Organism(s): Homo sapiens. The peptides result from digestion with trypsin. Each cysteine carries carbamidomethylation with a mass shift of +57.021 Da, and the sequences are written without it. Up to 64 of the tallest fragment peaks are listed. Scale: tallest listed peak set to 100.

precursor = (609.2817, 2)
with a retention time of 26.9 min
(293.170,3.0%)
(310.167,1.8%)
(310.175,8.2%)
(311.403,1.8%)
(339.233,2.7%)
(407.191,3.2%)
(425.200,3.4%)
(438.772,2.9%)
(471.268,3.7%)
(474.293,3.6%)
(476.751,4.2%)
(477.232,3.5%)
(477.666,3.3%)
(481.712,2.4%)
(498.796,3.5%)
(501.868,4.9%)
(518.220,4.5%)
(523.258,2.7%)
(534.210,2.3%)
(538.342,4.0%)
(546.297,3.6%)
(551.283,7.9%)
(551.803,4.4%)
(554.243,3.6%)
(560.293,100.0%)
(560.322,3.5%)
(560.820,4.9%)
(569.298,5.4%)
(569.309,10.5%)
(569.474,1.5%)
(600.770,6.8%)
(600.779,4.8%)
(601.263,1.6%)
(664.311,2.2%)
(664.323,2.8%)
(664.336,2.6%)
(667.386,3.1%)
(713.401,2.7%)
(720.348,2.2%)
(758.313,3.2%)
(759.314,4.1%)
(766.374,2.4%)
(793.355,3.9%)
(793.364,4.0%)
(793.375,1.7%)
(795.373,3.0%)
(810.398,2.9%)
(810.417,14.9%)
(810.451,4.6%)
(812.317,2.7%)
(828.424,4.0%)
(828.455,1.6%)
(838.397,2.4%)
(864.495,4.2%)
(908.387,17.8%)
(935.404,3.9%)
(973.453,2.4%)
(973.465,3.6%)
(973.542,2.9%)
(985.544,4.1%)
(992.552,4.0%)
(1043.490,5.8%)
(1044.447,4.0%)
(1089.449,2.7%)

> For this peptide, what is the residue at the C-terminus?
The residue is lysine (K).

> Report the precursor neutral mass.
1216.549 Da; that is (m/z − 1.00728) times 2.

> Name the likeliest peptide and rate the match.
RS[+79.9663]LNLEDYK
Confidence in the match: 98%

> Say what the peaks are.
prec-H3PO4 2+ at 560.293, b7 at 908.387, b7-H3PO4 at 810.417, y2 at 310.175, prec-NH3 2+ at 600.770, b6 at 793.364, y8-NH3 at 1044.447, y4 at 554.243, b8-H3PO4 at 973.465, y3 at 425.200, y3-H2O at 407.191, b5 at 664.323, b4-NH3 at 534.210

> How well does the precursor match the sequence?
Compared with the calculated m/z (609.2817), the error amounts to -0.1 ppm.

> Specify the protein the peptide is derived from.
RNA polymerase-associated protein RTF1 homolog (RTF1, Q92541), residues 696 to 704.